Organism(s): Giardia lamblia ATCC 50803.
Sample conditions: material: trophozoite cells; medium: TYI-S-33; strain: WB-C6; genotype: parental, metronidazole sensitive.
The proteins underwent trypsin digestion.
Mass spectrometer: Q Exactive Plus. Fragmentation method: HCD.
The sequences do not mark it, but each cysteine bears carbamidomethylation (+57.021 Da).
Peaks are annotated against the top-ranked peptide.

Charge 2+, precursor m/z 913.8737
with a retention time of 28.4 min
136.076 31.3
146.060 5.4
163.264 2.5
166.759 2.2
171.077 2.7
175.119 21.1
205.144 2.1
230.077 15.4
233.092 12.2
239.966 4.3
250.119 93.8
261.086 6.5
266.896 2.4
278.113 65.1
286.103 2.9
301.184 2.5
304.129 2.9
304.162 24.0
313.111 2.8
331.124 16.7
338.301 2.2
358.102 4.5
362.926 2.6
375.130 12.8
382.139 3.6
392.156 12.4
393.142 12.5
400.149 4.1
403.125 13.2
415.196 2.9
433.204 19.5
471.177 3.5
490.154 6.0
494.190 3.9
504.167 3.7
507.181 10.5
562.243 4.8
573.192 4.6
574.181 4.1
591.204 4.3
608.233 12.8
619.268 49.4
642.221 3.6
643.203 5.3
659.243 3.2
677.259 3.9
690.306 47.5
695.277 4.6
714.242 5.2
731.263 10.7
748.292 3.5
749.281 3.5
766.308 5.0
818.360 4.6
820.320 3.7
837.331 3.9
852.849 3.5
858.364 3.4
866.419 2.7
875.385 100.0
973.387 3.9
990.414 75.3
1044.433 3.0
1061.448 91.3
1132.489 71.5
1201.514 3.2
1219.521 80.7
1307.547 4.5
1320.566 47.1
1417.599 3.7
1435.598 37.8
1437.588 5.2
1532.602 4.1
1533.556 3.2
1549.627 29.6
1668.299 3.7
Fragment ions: 136.076 immonium Y; 175.119 y1; 230.077 int. ND; 250.119 a2; 261.086 b2-NH3; 278.113 b2; 304.162 y2; 331.124 int. NDT; 375.130 b3-NH3; 392.156 b3; 393.142 int. YND; 415.196 y3-H2O; 433.204 y3; 490.154 b4-NH3; 494.190 int. YNDT; 507.181 b4; 562.243 y4; 591.204 b5-NH3; 608.233 b5; 619.268 y5; 677.259 b6-H2O; 690.306 y6; 748.292 b7-H2O; 749.281 b7-NH3; 766.308 b7; 818.360 y7; 820.320 b8-NH3; 837.331 b8; 858.364 y8-NH3; 875.385 y8; 973.387 y9-NH3; 990.414 y9; 1044.433 y10-NH3; 1061.448 y10; 1132.489 y11; 1201.514 y12-H2O; 1219.521 y12; 1320.566 y13; 1417.599 y14-H2O; 1435.598 y14; 1532.602 y15-NH3; 1549.627 y15
Top hit: NYNDTSAADGQAGEEER
Estimated probability: 0.99
PTMs: none | Intensity explained: 88% | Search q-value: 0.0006 | Organism: Giardia intestinalis | Precursor neutral mass: 1825.733 Da | Peptide ends: one end was not made by the enzyme